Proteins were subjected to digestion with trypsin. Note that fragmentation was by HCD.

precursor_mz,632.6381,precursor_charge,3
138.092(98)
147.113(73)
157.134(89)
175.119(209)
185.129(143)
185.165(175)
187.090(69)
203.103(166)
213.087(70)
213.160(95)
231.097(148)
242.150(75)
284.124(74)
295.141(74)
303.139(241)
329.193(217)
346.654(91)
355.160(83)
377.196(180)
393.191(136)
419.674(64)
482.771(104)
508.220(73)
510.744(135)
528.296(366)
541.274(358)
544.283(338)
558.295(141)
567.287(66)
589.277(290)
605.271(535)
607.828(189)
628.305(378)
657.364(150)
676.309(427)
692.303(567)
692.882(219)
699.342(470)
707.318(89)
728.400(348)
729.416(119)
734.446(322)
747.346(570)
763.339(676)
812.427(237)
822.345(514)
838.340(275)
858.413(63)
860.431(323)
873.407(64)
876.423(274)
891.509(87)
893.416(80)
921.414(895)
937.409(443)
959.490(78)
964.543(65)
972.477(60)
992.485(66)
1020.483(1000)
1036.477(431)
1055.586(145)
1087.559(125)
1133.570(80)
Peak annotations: 175.119 -> y1 | 284.124 -> internal PDA | 303.139 -> y5(2+) | 329.193 -> y3-64 | 346.654 -> y6(2+) | 393.191 -> y3 | 508.220 -> y4 | 510.744 -> b9(2+) | 541.274 -> y5-64 | 567.287 -> b10(2+) | 605.271 -> y5 | 628.305 -> y6-64 | 692.303 -> y6 | 699.342 -> y7-64 | 707.318 -> b6 | 763.339 -> y7 | 812.427 -> y8-64 | 822.345 -> b7 | 858.413 -> y8-18 | 876.423 -> y8 | 893.416 -> a8 | 921.414 -> b8 | 992.485 -> a9 | 1020.483 -> b9 | 1133.570 -> b10
Hits: {"KGEMNFDVVIASPDAM[Oxidation]R": 0.99}
Chemical formula: C80H130N22O27S2
Theoretical neutral mass: 1894.8917 Da
Error: +0.4 ppm
Explained intensity: 51%
Bonds covered: 10 of 16
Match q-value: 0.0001
Residues whose order the peaks leave open: K1-F6, A15-M16